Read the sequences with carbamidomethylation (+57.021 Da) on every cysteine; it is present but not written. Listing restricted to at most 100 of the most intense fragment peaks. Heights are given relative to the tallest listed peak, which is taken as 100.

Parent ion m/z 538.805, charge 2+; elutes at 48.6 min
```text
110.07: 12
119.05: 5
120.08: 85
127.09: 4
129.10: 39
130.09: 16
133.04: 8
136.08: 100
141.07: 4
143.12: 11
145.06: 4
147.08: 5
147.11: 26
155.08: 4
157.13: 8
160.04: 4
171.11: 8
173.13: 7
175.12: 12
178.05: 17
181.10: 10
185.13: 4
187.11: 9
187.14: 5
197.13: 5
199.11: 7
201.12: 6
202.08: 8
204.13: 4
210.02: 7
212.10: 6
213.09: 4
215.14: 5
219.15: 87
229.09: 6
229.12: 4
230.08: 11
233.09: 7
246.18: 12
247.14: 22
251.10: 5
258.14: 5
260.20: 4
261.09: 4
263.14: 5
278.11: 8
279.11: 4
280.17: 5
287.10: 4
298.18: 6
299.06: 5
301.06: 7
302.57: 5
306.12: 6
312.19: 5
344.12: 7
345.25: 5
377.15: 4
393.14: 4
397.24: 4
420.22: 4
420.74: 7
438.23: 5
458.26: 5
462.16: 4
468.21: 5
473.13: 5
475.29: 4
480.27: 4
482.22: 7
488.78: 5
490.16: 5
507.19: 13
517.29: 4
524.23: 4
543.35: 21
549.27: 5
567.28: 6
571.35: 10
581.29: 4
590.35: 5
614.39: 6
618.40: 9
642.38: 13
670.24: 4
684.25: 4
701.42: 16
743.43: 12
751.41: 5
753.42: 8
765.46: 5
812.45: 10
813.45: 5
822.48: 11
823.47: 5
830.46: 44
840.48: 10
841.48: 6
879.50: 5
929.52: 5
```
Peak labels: 120.08 = imm F, 129.10 = y1-H2O, 130.09 = y1-NH3, 147.11 = y1, 219.15 = a2, 246.18 = y2, 247.14 = b2, 280.17 = int. PTV-H2O, 298.18 = int. PTV, 345.25 = y3, 397.24 = int. PTVV, 543.35 = y5, 614.39 = y6, 701.42 = y7, 812.45 = y8-H2O, 830.46 = y8
Candidate: FVESAPTVVK
Match confidence: high, 99%
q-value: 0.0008
Source protein: GMP synthase (glutamine-hydrolyzing) (GEV33_011216, A0A8J6HC16)
Residues: 1715-1724
Protein's organism: Tenebrio molitor
Residues whose order the peaks leave open: F1-V2, P6-T7

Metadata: Species sampled: Tenebrio molitor. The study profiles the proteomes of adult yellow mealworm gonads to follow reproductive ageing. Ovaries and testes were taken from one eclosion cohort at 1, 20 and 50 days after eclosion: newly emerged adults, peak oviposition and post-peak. The sample: material: ovary; time: 1 days post-eclosion. The digestion used trypsin. These are HCD spectra acquired on Q Exactive HF.